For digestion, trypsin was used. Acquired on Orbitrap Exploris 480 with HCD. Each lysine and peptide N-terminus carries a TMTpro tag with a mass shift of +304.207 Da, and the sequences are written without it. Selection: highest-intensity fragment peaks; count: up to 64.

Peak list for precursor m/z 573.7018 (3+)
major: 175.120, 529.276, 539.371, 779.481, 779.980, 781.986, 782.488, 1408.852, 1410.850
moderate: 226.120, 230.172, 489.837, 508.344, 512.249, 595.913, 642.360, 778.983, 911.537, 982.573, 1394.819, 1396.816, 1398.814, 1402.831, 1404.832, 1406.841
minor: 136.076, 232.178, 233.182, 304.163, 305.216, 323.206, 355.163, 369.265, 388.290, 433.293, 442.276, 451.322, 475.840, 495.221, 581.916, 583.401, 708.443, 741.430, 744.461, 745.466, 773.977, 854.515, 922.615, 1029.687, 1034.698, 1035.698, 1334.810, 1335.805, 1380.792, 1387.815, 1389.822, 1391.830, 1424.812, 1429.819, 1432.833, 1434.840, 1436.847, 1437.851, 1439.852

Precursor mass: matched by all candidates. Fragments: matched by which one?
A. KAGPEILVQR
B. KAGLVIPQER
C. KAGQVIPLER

Answer: B (KAGLVIPQER). Looking at matched b and y ions, we get 6 for A, 13 for B and 7 for C.

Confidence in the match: high
Interpreted peaks: {"175.120": "y1", "304.163": "y2", "529.276": "y4", "642.360": "y5", "741.430": "y6", "854.515": "y7", "911.537": "y8", "982.573": "y9", "369.265": "b1^2", "433.293": "b3^2", "489.837": "b4^2", "539.371": "b5^2", "595.913": "b6^2", "512.249": "y4-NH3", "355.163": "int. PQE", "305.216": "whole tag"}